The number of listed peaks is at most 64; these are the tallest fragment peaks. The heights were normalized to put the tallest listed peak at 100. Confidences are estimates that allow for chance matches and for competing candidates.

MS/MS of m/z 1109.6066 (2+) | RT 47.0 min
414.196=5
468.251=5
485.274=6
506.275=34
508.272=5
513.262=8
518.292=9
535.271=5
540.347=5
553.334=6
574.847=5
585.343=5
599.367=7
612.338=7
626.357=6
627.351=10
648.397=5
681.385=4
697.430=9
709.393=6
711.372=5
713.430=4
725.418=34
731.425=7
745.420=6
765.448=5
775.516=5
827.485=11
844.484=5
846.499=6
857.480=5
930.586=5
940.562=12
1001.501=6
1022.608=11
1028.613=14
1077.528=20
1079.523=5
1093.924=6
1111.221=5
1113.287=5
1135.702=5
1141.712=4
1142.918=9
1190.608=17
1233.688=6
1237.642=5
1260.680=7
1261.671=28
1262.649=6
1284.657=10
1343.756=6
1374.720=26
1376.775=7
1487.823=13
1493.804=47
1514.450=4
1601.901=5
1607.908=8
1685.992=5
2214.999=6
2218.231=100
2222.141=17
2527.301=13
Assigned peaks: 1077.528 [y_10+]; 1190.608 [y_11+ +I]; 1374.720 [y_13+ +IA]; 1487.823 [y_14+ +L]; 518.292 [b_5+]; 844.484 [b_8+ +VNL]; 1028.613 [b_10+ +IA]; 1141.712 [b_11+ +I]; 1343.756 [b_13+ +DS]; 599.367 [b_6-H2O+]; 940.562 [b_9-NH3+]
Call: VFSLAVNLIAIDSQ(+0.98)VLC(+57.02)GAVK, 0.50

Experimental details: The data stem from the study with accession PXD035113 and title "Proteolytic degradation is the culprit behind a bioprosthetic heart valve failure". In terms of species, the sample is from Homo sapiens. Leaflet tissue homogenised in T-PER with protease inhibitors, acetone precipitation, urea, DTT/iodoacetamide, trypsin digestion, C18 ZipTip desalting; nanoUHPLC C18 (Bruker Fifteen column), timsTOF Pro DDA-PASEF, positive mode. Digestion: trypsin.